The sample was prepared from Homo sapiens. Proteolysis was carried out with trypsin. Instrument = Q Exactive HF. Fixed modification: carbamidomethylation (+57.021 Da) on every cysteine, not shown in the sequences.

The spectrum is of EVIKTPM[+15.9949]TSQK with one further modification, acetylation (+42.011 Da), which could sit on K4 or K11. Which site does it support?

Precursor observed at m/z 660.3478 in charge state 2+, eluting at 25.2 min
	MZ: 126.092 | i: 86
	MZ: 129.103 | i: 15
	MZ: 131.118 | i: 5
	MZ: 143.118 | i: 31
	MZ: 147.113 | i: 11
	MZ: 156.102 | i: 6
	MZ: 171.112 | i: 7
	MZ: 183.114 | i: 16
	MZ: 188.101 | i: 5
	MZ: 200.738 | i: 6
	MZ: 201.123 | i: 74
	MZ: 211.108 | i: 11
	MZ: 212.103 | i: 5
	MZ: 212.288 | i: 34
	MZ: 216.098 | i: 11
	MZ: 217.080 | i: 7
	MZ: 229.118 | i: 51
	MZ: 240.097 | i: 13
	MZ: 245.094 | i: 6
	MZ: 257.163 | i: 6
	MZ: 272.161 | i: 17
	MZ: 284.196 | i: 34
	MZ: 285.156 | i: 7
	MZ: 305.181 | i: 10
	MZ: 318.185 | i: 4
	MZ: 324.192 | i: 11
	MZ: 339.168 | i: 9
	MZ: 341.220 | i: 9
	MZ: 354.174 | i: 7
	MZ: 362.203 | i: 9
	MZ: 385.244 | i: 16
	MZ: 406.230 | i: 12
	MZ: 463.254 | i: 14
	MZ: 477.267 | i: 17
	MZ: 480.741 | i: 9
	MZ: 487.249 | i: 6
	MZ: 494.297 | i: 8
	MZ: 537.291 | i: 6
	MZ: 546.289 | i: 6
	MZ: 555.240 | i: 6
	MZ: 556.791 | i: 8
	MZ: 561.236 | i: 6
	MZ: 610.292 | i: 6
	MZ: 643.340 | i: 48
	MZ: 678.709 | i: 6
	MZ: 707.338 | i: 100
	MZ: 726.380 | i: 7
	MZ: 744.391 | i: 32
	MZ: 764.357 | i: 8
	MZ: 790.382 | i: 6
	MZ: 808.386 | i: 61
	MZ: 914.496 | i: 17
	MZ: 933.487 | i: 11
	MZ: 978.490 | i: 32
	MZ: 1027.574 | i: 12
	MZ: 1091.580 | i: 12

It is on K4, making the peptide EVIK[+42.0106]TPM[+15.9949]TSQK. Evidence: y4 at 463.254, y6 at 707.338 and y7 at 808.386. Fits K4. Does not fit K11.

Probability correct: 0.99
Marked peaks:
m/z 147.113: y1
m/z 362.203: y3
m/z 463.254: y4
m/z 610.292: y5
m/z 707.338: y6
m/z 354.174: y6(2+)
m/z 808.386: y7
m/z 978.490: y8
m/z 1091.580: y9
m/z 546.289: y9(2+)
m/z 229.118: b2
m/z 129.103: y1-18
m/z 257.163: y2-18
m/z 643.340: y6-64
m/z 744.391: y7-64
m/z 790.382: y7-18
m/z 914.496: y8-64
m/z 480.741: y8-18(2+)
m/z 1027.574: y9-64
m/z 537.291: y9-18(2+)
m/z 211.108: b2-18
m/z 324.192: b3-18
m/z 494.297: b4-18
m/z 201.123: a2
m/z 188.101: int(SQ-28)
m/z 216.098: int(SQ)
m/z 245.094: int(PM[+15.9949])
m/z 272.161: int(K[+42.0106]T)
m/z 284.196: int(IK[+42.0106])
m/z 385.244: int(IK[+42.0106]T)
m/z 561.236: int(PM[+15.9949]TSQ)
m/z 126.092: imm K(ac)-17
m/z 143.118: imm K(ac)